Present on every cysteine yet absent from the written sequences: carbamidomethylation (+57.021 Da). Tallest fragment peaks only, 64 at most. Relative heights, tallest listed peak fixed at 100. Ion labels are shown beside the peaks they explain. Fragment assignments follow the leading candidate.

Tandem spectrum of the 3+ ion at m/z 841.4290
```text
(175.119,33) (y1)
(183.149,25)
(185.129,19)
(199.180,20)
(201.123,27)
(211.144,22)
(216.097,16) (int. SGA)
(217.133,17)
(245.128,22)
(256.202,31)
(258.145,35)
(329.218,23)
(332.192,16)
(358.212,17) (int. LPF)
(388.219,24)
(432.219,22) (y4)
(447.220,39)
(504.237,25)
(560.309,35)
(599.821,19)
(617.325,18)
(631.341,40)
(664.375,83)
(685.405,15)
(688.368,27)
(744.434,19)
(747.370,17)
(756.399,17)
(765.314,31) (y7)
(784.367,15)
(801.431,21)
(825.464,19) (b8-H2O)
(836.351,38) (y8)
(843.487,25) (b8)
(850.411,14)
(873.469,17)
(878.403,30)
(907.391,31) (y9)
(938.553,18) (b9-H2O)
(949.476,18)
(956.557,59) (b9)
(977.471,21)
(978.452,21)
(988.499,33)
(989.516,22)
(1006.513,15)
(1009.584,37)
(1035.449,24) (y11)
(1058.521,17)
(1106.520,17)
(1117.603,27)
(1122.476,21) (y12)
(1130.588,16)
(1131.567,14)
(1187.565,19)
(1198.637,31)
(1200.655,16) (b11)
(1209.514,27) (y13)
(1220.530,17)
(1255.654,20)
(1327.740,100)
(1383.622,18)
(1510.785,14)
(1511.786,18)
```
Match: SALKPFQALPFLSSGAAAAM[+15.9949]DAGER, highly likely, 90%
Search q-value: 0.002
Order taken from the database: S1-A8, P10-F11, G15-A16, A19-D21, A22-E24

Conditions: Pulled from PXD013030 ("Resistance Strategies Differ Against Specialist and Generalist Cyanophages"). Experimental condition: organism: Synechococcus; treatment: uninfected. Digestion was done with trypsin. Data were collected with HCD fragmentation on Q Exactive.